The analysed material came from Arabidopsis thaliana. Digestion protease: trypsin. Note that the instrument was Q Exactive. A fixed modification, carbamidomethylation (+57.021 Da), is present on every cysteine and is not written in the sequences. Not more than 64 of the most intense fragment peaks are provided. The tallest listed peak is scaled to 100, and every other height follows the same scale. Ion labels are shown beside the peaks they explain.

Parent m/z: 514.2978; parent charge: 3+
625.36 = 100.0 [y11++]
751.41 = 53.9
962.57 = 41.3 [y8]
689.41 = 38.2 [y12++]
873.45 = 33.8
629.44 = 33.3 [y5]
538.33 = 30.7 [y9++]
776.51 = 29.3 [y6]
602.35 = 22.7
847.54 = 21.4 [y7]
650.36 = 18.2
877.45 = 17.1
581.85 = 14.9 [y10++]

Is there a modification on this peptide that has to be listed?
No, none to report.

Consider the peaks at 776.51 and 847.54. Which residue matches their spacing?
That is a gap of 71.03, so it matches alanine (A) (residue mass 71.04).

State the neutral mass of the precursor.
The calculation (m/z − 1.00728) × 3 returns 1539.872 Da.

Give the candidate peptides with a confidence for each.
YKSSLDAFKQILK
Match confidence: very strong, 99%
Runners-up: none in contention

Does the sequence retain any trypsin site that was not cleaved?
Total missed: 2 (after K2 and K9).

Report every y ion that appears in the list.
y5, y6, y7, y8, y9, y10, y11 and y12.